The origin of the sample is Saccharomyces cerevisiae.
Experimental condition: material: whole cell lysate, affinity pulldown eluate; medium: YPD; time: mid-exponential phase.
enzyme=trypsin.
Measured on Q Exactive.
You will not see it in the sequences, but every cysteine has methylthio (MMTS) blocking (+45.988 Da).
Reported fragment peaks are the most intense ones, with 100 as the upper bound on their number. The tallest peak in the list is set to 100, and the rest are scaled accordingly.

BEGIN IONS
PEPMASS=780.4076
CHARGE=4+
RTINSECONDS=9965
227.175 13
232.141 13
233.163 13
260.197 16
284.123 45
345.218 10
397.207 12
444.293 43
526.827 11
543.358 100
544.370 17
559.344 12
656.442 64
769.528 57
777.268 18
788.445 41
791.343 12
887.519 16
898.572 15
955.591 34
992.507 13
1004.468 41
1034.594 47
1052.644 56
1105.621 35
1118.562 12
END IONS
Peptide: SKETNTFQILKPMDGCLNPGELLVVLGR - 0.90
Mods: only the fixed ones | Chemical formula: C136H228N36O41S3 | Calculated mass: 3117.6025 Da | Precursor error: -0.4 ppm | Explained intensity: 63% | Bonds covered: 9 of 27 | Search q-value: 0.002 | Source protein: Pleiotropic ABC efflux transporter of multiple drugs (PDR5, P33302) | Organism: Saccharomyces cerevisiae | Precursor neutral mass: 3117.601 Da
Peak labels: int. IL 227.175, y_2 232.141, int. PGE 284.123, y_3 345.218, int. PGEL 397.207, y_4 444.293, y_10(2+) 526.827, y_5 543.358, y_6 656.442, y_7 769.528, b_7-NH3 791.343, y_8 898.572, y_9 955.591, y_10 1052.644